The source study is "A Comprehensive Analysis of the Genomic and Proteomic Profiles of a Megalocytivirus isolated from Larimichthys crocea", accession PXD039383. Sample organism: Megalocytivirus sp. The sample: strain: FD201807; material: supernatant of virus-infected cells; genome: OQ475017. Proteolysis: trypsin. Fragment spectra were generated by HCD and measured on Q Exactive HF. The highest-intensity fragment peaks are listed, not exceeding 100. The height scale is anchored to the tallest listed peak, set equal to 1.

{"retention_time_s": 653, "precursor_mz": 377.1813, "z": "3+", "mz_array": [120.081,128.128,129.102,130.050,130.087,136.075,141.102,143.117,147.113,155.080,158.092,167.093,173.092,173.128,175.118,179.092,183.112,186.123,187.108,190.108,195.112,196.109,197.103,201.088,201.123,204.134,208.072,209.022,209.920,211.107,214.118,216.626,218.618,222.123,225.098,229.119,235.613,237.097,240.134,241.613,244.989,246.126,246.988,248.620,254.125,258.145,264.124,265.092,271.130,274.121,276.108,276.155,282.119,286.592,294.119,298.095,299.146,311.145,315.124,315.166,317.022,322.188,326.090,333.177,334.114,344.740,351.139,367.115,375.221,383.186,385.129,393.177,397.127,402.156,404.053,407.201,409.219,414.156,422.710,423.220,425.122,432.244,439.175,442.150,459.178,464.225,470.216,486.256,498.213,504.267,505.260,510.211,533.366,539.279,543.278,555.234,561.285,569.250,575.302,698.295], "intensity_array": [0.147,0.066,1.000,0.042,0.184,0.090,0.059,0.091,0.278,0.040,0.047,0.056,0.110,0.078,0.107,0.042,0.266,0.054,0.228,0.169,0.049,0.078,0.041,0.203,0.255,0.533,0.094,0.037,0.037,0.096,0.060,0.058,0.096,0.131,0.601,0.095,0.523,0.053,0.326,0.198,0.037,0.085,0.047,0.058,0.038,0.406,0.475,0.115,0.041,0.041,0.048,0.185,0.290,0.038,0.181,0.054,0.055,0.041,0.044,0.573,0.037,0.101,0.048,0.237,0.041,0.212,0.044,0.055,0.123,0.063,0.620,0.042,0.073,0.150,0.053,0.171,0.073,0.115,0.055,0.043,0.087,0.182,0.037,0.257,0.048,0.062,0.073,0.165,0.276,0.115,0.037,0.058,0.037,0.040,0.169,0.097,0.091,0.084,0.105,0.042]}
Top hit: SHC(+57.02)IAEVE(+57.02)K (prob. 0.65)
Precursor neutral mass: 1128.522 Da
Fragment assignments:
m/z 129.102: y1-H2O+
m/z 385.129: b3+
m/z 225.098: b2+
m/z 315.166: y2-H2O+
m/z 147.113: y1+
m/z 498.213: b4+
m/z 333.177: y2+
m/z 130.087: y1-NH3+
m/z 432.244: y3+
m/z 543.278: y4-H2O+
m/z 561.285: y4+
m/z 569.250: b5+
m/z 470.216: a4+
m/z 216.626: y3++
m/z 167.093: y2++
m/z 367.115: b3-H2O+
m/z 698.295: b6+
m/z 197.103: a2+